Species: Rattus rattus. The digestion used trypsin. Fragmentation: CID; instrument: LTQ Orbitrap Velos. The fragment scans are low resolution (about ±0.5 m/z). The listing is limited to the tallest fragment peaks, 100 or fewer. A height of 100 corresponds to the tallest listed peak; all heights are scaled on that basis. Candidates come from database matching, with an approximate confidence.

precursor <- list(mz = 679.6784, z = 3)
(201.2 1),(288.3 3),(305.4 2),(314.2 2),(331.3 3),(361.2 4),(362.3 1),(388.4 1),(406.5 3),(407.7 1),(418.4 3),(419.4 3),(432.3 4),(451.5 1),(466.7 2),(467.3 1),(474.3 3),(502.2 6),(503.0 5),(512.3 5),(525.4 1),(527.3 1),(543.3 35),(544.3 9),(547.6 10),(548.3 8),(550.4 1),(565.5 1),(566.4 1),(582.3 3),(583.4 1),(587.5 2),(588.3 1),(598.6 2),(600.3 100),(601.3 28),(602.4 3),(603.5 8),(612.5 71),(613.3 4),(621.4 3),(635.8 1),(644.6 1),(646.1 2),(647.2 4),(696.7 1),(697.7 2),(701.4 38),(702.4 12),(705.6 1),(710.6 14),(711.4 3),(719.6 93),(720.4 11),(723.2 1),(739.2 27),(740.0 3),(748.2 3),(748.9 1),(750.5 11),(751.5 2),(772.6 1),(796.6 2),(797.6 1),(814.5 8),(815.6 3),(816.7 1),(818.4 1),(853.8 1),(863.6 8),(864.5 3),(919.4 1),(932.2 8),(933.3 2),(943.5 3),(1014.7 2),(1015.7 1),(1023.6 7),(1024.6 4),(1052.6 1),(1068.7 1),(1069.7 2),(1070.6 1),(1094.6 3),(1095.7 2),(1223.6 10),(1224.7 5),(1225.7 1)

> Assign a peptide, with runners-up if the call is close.
(+304.21)-TGSAELC(+57.02)AEITGPDGVR
Reliability: firm

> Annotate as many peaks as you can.
331.3: y3
543.3: y5
600.3: y6
701.4: y7
814.5: y8
943.5: y9
621.4: b4
750.5: b5
863.6: b6
1023.6: b7
1094.6: b8
547.6: b8^2
1223.6: b9
612.5: b9^2
719.6: b11^2
932.2: b16^2
582.3: y6-H2O
710.6: b11-H2O^2
739.2: b12-H2O^2
603.5: b9-H2O^2 or b4-H2O
544.3: y5+i
583.4: y6-H2O+i
601.3: y6+i
702.4: y7+i
751.5: b5+i
815.6: y8+i
864.5: b6+i
1024.6: b7+i
1095.7: b8+i
1224.7: b9+i

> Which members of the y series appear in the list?
y3, y5, y6, y7, y8 and y9.

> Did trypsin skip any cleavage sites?
Zero missed sites.

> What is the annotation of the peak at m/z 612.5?
m/z 612.5 corresponds to b9^2, i.e. the first 9 residues (TGSAELCAE), charge 2+.

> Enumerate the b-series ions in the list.
b4, b5, b6, b7, b8, b9, b11 and b16.